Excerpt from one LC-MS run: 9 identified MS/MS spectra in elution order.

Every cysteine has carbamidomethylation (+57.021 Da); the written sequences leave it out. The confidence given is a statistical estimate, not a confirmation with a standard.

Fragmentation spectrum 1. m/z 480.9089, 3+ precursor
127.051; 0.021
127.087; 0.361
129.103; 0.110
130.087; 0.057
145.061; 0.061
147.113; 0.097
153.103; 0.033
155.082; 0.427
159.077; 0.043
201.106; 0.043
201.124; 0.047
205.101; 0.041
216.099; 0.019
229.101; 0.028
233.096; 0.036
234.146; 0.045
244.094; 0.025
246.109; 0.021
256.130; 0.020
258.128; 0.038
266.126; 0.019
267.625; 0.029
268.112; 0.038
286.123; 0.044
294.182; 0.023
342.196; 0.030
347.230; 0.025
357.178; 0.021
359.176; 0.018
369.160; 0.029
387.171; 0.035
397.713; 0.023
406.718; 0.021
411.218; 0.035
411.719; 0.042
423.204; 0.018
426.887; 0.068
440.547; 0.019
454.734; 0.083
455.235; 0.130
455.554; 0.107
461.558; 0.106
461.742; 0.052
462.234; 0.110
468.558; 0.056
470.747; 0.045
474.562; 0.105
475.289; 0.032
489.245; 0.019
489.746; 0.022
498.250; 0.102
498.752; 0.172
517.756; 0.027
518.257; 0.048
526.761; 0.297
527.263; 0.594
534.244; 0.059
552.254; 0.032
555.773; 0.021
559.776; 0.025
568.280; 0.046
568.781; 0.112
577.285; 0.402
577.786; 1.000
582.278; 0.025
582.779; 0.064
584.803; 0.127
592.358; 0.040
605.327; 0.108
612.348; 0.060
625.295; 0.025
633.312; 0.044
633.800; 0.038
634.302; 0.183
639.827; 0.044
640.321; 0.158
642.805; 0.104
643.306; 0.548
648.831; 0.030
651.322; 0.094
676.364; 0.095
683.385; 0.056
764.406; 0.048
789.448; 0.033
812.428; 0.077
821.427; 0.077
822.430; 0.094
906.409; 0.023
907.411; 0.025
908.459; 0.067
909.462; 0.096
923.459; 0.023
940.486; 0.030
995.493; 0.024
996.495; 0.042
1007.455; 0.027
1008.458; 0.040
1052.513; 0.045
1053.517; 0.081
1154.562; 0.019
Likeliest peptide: GSQDLQEAHQLSK
Assignment confidence: highly likely, 90%
Calculated monoisotopic mass: 1439.7005 Da
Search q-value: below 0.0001
Measured neutral mass: 1439.705 Da
Assigned peaks: 127.051 b2-H2O, 129.103 y1-H2O, 130.087 y1-NH3, 145.061 b2, 147.113 y1, 234.146 y2, 342.196 y6++, 347.230 y3, 397.713 y7-H2O++, 406.718 y7++, 461.742 y8-H2O++, 462.234 y8-NH3++, 470.747 y8++, 475.289 y4, 584.803 y10++, 612.348 y5, 639.827 y11-H2O++, 640.321 y11-NH3++, 648.831 y11++, 683.385 y6, 812.428 y7, 923.459 y8-NH3, 940.486 y8
Apparently also in the isolation window: HQNATVLAGTSNVK (3+), giving 266.126 b2, 552.254 b5, 605.327 y6, 651.322 b6, 676.364 y7, 764.406 b7, 789.448 y8

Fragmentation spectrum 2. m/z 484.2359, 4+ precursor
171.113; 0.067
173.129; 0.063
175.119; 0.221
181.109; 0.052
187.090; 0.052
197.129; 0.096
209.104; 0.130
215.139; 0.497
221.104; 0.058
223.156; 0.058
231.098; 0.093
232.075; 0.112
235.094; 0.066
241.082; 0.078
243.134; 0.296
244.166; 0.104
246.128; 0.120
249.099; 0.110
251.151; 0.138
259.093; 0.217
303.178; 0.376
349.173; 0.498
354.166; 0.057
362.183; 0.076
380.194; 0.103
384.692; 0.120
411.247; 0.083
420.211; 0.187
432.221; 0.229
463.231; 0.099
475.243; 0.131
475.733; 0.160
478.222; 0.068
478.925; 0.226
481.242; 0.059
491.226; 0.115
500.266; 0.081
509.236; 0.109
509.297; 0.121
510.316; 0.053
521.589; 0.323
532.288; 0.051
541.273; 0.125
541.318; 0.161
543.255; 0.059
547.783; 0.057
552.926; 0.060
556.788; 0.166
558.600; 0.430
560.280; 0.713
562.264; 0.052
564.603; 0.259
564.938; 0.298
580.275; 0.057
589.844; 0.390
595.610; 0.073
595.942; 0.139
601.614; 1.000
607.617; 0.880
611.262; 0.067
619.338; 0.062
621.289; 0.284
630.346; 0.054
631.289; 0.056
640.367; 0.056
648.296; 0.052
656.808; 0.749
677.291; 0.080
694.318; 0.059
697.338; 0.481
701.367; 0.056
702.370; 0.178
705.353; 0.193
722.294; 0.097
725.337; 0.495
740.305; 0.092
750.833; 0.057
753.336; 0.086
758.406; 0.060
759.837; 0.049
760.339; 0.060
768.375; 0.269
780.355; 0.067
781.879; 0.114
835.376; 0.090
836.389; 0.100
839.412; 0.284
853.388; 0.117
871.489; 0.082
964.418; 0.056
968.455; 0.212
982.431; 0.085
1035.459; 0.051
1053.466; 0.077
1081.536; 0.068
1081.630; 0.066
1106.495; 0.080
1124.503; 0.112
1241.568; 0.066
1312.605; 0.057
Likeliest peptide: IEELHACIEAAHQEQR
Assignment confidence: almost certain, 99%
Calculated monoisotopic mass: 1932.9112 Da
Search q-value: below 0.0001
Measured neutral mass: 1932.914 Da
Assigned peaks: 175.119 y1, 181.109 int. HA-CO, 209.104 int. HA, 215.139 a2, 223.156 int. LH-CO, 231.098 int. EE-CO, 232.075 int. AC, 241.082 int. EE-H2O, 243.134 b2, 251.151 int. LH, 259.093 int. EE, 303.178 y2, 349.173 y5++, 354.166 b3-H2O, 362.183 int. ELH-H2O, 380.194 int. ELH, 384.692 y6++, 420.211 y7++, 432.221 y3, 509.236 int. EELH, 521.589 y13+++, 541.273 y9++, 543.255 y4-NH3, 560.280 y4, 564.603 y14+++, 564.938 y14+++ M+1, 607.617 y15+++, 621.289 y10++, 648.296 y11-NH3++, 656.808 y11++, 697.338 y5, 725.337 y12++, 768.375 y6, 781.879 y13++, 835.376 b7-H2O, 839.412 y7, 853.388 b7, 968.455 y8, 1081.536 y9, 1241.568 y10, 1312.605 y11

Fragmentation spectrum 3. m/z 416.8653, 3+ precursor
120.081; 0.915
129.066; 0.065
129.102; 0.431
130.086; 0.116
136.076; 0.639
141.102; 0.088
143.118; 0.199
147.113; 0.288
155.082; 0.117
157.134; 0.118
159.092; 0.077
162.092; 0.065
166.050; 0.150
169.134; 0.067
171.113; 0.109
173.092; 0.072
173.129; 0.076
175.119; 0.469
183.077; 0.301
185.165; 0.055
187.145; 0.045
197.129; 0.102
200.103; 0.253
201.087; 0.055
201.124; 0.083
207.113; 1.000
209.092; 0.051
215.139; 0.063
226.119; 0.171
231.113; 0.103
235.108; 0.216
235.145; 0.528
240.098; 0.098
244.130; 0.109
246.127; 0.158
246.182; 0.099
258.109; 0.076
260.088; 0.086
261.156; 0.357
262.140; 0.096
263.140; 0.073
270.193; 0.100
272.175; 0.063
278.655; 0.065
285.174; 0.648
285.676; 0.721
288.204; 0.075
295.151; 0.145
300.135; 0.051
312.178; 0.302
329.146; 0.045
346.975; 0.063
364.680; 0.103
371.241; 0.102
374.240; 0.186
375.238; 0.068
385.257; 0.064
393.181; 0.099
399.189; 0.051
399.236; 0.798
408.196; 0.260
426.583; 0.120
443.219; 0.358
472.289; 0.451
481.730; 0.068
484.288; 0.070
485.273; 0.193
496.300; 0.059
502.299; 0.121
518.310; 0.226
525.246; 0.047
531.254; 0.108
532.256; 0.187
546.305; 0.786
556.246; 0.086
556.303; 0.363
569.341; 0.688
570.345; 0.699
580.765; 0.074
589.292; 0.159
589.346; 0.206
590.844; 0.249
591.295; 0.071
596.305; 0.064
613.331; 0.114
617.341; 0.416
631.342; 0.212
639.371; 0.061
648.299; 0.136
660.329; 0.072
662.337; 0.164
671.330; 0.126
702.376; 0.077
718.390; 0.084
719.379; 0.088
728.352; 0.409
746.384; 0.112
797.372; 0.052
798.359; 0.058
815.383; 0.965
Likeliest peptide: AQSFSGDLMHR
Assignment confidence: almost certain, 99%
Calculated monoisotopic mass: 1247.5717 Da
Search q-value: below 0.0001
Protein match: Transmembrane protein 87A (Tmem87a, A0A8C2LJ03)
Position in protein: 138-148
Measured neutral mass: 1247.574 Da
Assigned peaks: 120.081 F immonium, 175.119 y1, 183.077 b2-NH3, 200.103 b2, 260.088 int. SGD, 278.655 y4++, 295.151 y2-NH3, 312.178 y2, 364.680 y6++, 399.189 y7-H2O++, 408.196 y7++, 443.219 y3, 481.730 y8++, 525.246 y9++, 556.303 y4, 580.765 y10-NH3++, 671.330 y5, 728.352 y6, 797.372 y7-H2O, 798.359 y7-NH3, 815.383 y7
Apparently also in the isolation window: RIEFAEQINK (3+), giving 147.113 y1, 261.156 y2, 270.193 b2, 374.240 y3, 399.236 b3, 502.299 y4, 546.305 b4, 617.341 b5, 631.342 y5, 702.376 y6, 746.384 b6

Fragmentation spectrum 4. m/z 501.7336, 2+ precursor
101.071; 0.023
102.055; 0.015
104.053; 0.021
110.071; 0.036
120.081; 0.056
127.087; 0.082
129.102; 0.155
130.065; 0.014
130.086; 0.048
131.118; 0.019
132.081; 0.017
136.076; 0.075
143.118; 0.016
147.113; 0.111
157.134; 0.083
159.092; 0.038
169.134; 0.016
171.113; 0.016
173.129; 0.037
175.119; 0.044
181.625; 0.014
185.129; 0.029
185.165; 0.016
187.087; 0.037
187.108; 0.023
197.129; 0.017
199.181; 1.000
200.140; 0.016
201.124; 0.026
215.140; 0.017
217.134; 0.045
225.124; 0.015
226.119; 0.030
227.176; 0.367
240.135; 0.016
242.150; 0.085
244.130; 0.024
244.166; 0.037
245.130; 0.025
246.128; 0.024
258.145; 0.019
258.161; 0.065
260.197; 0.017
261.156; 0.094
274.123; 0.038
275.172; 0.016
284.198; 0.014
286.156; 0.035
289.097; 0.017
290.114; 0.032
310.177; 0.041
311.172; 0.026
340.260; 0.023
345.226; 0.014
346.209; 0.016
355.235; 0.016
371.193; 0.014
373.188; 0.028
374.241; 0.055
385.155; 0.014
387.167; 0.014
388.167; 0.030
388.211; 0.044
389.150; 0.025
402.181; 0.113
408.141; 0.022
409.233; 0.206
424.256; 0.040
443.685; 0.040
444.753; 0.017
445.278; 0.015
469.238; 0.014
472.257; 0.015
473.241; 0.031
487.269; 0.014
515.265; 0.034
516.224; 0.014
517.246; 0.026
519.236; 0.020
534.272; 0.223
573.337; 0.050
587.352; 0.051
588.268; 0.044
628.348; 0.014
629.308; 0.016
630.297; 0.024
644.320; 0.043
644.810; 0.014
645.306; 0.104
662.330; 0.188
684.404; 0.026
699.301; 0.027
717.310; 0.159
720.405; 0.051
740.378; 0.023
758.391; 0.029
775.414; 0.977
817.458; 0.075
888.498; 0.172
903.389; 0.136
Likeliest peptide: VWEDYYK
Assignment confidence: highly likely, 90%
Calculated monoisotopic mass: 1001.4494 Da
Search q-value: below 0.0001
Measured neutral mass: 1001.453 Da
Assigned peaks: 102.055 E immonium, 129.102 y1-H2O, 130.086 y1-NH3, 136.076 Y immonium, 147.113 y1, 159.092 W immonium, 258.161 a2, 286.156 b2, 310.177 y2, 443.685 y6-NH3++, 473.241 y3, 588.268 y4, 699.301 y5-H2O, 717.310 y5, 903.389 y6
Apparently also in the isolation window: IILQCLNK (2+), giving 227.176 b2, 261.156 y2, 340.260 b3, 374.241 y3, 534.272 y4, 628.348 b5, 662.330 y5, 775.414 y6, 888.498 y7

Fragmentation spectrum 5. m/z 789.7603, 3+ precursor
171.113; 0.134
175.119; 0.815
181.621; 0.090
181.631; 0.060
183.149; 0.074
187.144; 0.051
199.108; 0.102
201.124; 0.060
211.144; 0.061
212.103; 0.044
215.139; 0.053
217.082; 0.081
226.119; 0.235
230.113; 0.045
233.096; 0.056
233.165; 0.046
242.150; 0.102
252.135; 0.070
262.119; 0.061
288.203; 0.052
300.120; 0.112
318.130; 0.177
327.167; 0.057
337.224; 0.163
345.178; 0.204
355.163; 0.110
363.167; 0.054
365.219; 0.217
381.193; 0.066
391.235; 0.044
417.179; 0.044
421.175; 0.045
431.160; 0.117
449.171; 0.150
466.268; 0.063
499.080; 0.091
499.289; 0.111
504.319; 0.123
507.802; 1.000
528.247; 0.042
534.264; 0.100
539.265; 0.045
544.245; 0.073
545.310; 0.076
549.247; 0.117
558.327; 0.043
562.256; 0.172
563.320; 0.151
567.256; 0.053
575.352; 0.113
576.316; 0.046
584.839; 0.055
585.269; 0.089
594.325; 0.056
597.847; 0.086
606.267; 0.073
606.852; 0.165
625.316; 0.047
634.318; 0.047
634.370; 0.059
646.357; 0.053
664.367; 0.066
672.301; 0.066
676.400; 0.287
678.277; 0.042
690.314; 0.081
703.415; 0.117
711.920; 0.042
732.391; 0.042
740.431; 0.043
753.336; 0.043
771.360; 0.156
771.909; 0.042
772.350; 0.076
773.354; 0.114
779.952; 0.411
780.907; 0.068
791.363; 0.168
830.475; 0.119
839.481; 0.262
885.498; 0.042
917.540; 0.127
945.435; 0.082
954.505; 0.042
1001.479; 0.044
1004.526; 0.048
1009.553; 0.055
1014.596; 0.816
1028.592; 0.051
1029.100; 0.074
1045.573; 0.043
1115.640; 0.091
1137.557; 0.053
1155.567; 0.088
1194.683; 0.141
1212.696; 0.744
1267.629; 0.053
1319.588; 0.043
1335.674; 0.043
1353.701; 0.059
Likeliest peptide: TDTMIQTPGPLPTPQLTSTVLR
Assignment confidence: almost certain, 99%
Calculated monoisotopic mass: 2366.2515 Da
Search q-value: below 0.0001
Measured neutral mass: 2366.259 Da
Assigned peaks: 171.113 int. TP-CO, 175.119 y1, 183.149 int. PL-CO, 187.144 int. LT-CO, 199.108 int. TP, 201.124 int. TV, 211.144 int. PL, 212.103 int. QT-H2O, 215.139 int. LT, 217.082 b2, 226.119 int. PQ, 230.113 int. QT, 233.096 int. TM, 242.150 int. IQ, 252.135 int. PGP, 288.203 y2, 300.120 b3-H2O, 318.130 b3, 327.167 int. QTP, 365.219 int. PGPL, 421.175 a4, 431.160 b4-H2O, 449.171 b4, 499.289 y9-NH3++, 507.802 y9++, 534.264 a5, 544.245 b5-H2O, 558.327 y10++, 562.256 b5, 563.320 int. PGPLPT, 575.352 y5, 597.847 y11-H2O++, 606.852 y11++, 672.301 b6-H2O, 676.400 y6, 690.314 b6, 711.920 y13++, 740.431 y14++, 773.354 b7-H2O, 779.952 y15-H2O++, 791.363 b7, 830.475 y16-H2O++, 839.481 y16++, 917.540 y8, 945.435 b9, 1014.596 y9, 1115.640 y10, 1137.557 b11-H2O, 1155.567 b11, 1194.683 y11-H2O, 1212.696 y11, 1335.674 b13-H2O

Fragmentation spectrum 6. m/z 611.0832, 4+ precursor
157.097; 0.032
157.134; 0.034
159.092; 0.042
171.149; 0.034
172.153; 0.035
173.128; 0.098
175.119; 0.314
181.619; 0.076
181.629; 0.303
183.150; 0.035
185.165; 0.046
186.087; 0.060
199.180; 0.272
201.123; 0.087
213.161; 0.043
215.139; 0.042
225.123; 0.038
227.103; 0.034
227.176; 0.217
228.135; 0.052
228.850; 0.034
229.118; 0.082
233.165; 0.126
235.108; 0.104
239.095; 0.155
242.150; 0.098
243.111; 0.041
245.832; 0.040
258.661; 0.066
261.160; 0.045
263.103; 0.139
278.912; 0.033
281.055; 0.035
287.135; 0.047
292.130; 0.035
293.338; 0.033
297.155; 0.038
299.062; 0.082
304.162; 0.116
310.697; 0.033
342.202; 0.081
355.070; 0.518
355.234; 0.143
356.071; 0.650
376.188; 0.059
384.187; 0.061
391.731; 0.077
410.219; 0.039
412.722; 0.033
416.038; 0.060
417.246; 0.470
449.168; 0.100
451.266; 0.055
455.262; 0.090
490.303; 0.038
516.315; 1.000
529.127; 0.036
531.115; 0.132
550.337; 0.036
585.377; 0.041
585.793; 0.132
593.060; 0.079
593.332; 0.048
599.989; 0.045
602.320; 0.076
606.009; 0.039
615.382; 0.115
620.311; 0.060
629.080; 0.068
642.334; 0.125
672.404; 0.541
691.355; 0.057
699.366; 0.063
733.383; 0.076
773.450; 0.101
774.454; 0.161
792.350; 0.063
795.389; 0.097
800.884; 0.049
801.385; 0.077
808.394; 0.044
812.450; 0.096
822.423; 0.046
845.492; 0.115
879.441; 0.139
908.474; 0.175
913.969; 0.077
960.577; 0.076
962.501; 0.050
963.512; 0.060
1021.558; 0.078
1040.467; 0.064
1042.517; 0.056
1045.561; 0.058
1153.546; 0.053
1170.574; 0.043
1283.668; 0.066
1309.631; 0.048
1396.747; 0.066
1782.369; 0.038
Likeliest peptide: LLQYSDALEHLLSTGQGVVLER
Assignment confidence: almost certain, 99%
Calculated monoisotopic mass: 2440.2962 Da
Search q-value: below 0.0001
Measured neutral mass: 2440.304 Da
Assigned peaks: 175.119 y1, 199.180 a2, 227.176 b2, 243.111 int. GQG, 258.661 y4++, 287.135 y2-NH3, 304.162 y2, 342.202 int. VLE, 355.234 b3, 391.731 y7-H2O++, 417.246 y3, 451.266 int. HLLS, 516.315 y4, 585.793 b10++, 615.382 y5, 642.334 b11++, 672.404 y6, 733.383 b13-H2O++, 913.969 b17++, 1045.561 y10, 1153.546 b10-NH3, 1170.574 b10, 1283.668 b11, 1396.747 b12

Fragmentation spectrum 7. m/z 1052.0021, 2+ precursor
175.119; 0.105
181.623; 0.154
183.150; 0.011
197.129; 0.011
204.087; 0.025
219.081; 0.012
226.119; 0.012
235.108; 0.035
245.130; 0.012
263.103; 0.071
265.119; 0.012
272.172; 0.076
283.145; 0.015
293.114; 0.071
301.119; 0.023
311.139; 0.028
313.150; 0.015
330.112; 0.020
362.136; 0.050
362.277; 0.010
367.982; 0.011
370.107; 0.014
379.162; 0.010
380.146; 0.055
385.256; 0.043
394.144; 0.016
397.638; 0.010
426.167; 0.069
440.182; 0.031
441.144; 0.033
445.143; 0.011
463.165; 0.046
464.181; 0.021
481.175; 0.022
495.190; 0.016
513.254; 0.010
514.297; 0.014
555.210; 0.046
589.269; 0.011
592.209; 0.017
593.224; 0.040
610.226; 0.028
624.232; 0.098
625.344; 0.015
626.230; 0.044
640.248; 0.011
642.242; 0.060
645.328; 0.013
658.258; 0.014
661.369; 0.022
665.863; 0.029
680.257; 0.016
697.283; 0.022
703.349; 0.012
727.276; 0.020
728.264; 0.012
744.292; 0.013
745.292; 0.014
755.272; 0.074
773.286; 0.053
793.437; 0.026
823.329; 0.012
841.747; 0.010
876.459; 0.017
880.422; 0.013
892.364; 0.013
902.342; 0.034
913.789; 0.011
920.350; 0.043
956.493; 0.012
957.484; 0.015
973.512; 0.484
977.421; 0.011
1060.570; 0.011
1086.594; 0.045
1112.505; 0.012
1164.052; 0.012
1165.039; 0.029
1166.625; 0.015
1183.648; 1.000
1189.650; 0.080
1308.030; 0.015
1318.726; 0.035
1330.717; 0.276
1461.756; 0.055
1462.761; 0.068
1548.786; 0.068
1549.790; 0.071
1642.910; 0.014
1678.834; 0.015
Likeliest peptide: DFYESMFPIPSQFELPR
Assignment confidence: almost certain, 99%
Calculated monoisotopic mass: 2101.9819 Da
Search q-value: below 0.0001
Measured neutral mass: 2101.990 Da
Assigned peaks: 175.119 y1, 219.081 int. SM, 235.108 a2, 245.130 int. FP, 263.103 b2, 265.119 int. YE-CO, 272.172 y2, 283.145 int. FY-CO, 293.114 int. YE, 311.139 int. FY, 313.150 int. PSQ, 362.136 int. YES-H2O, 380.146 int. YES, 385.256 y3, 426.167 b3, 440.182 int. FYE, 495.190 int. ESMF, 514.297 y4, 555.210 b4, 624.232 b5-H2O, 642.242 b5, 661.369 y5, 665.863 y11++, 745.292 a6, 755.272 b6-H2O, 773.286 b6, 876.459 y7, 902.342 b7-H2O, 920.350 b7, 956.493 y8-NH3, 973.512 y8, 1086.594 y9, 1166.625 y10-NH3, 1183.648 y10, 1330.717 y11, 1461.756 y12, 1462.761 y12 M+1, 1548.786 y13, 1549.790 y13 M+1

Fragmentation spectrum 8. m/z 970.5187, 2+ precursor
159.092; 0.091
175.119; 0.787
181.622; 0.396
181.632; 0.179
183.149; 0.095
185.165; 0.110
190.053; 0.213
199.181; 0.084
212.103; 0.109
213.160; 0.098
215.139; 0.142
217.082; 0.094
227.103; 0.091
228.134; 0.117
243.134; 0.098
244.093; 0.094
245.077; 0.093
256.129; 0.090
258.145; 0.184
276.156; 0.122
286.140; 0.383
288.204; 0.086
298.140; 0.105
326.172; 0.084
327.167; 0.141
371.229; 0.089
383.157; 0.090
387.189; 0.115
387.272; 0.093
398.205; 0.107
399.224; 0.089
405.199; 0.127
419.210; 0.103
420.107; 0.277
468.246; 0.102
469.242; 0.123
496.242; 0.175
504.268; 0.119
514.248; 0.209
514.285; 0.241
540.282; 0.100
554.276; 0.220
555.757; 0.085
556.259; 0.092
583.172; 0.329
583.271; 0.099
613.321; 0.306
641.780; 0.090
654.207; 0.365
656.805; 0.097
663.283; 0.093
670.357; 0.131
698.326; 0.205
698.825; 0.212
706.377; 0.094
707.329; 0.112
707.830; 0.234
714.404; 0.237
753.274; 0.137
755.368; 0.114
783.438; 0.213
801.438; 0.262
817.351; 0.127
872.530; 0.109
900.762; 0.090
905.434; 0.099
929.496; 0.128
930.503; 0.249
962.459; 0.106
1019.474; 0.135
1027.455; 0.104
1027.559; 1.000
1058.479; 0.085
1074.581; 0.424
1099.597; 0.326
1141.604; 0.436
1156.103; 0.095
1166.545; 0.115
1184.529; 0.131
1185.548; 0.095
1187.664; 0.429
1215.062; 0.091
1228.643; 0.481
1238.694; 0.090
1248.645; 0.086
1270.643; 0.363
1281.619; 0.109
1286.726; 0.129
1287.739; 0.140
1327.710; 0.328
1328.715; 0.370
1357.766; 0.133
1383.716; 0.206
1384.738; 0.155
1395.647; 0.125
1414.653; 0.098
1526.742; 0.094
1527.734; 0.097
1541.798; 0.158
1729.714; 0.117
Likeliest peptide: DGLLDVVEGLQSPLVEEK
Assignment confidence: almost certain, 99%
Calculated monoisotopic mass: 1939.0150 Da
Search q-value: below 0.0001
Measured neutral mass: 1939.023 Da
Assigned peaks: 258.145 a3, 276.156 y2, 286.140 b3, 371.229 a4, 387.189 y3-H2O, 399.224 b4, 405.199 y3, 496.242 b5-H2O, 504.268 y4, 514.248 b5, 613.321 b6, 714.404 y6, 801.438 y7, 929.496 y8, 1099.597 y10, 1228.643 y11, 1327.710 y12, 1328.715 y12 M+1, 1541.798 y14

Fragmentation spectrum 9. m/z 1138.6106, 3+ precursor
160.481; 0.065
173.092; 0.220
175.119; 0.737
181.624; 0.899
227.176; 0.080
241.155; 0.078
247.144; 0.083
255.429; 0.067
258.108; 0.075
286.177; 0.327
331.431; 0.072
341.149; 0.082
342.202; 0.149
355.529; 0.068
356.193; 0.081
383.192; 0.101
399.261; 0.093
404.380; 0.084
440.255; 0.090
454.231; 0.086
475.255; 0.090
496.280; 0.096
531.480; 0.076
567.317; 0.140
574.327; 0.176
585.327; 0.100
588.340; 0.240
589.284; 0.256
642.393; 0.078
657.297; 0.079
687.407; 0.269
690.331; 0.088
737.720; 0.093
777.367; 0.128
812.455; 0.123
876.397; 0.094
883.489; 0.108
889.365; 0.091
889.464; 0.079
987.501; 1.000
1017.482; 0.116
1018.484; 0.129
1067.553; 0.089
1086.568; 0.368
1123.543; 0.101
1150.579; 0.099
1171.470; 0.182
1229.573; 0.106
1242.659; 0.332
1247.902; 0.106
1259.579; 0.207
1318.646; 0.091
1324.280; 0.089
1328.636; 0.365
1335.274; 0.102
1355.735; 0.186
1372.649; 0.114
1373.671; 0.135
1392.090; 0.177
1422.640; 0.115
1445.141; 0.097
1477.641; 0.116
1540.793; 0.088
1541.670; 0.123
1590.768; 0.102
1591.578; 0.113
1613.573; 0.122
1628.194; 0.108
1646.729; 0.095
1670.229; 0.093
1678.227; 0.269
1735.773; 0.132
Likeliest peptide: VFVDLLPAAQCTQFINQLLGVVPLSTPTEDK
Assignment confidence: highly likely, 90%
Calculated monoisotopic mass: 3412.7952 Da
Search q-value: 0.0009
Protein match: N-alpha-acetyltransferase 25, NatB auxiliary subunit (Naa25, G3H283)
Position in protein: 371-401
Measured neutral mass: 3412.810 Da
Assigned peaks: 247.144 b2, 342.202 int. DLL, 356.193 int. INQ, 475.255 int. FVDL, 496.280 int. PLSTP, 574.327 b5, 589.284 y5, 687.407 b6, 690.331 y6, 777.367 y7, 987.501 y9, 1086.568 y10, 1242.659 y12, 1355.735 y13

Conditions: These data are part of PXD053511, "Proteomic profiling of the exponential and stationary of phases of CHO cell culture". The sample originates from Cricetulus griseus. Experimental condition: strain: CHO-K1GS (non-antibody producing); material: cell pellet; medium: CD FortiCHO with 4 mM L-glutamine; treatment: cycloheximide before harvest; dose: 100 µg/ml for 5 min; time: 96 h (exponential phase). Digestion of the proteins employed trypsin. For these measurements the instrument was Orbitrap Eclipse and fragmentation was done by HCD.